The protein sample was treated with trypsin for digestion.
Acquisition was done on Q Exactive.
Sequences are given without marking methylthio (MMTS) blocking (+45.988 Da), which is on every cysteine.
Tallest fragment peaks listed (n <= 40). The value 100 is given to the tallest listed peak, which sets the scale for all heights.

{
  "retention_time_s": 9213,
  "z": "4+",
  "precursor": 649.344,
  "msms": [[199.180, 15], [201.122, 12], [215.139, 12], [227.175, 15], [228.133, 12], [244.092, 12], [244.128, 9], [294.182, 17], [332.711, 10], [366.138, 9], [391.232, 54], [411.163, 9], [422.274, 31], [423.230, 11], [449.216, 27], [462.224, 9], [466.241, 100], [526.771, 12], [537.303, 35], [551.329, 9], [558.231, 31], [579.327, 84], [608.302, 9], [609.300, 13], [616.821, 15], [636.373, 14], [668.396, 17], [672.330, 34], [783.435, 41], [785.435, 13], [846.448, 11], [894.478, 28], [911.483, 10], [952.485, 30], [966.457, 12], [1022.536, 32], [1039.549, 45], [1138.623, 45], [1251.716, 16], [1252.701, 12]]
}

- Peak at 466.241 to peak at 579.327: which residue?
  The gap is 113.086, which matches leucine or isoleucine (L/I), residue mass 113.084.

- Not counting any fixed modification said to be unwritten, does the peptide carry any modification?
  No, none.

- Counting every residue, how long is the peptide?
  Residue count: 22.

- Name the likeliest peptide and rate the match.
  KAEHIISGESYQLVQQFVDKFK
Reliability: 99%

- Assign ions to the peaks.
  y2 = 294.182 | y3 = 422.274 | y4 = 537.303 | y5 = 636.373 | y6 = 783.435 | y7 = 911.483 | y8 = 1039.549 | y9 = 1138.623 | y10 = 1251.716 | b4 = 466.241 | b5 = 579.327 | b10(2+) = 526.771 | b11(2+) = 608.302 | b12(2+) = 672.330 | y7-17 = 894.478 | y8-17 = 1022.536 | b4-17 = 449.216 | a5 = 551.329 | int(II-28) = 199.180 | int(IS) = 201.122 | int(II) = 227.175 | int(VQ) = 228.133 | int(DK) = 244.128

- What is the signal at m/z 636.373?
  At m/z 636.373: y5, corresponding to the last 5 residues (VDKFK), charge 1+.

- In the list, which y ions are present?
  y2, y3, y4, y5, y6, y7, y8, y9 and y10.

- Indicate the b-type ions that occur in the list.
  b4, b5, b10, b11 and b12.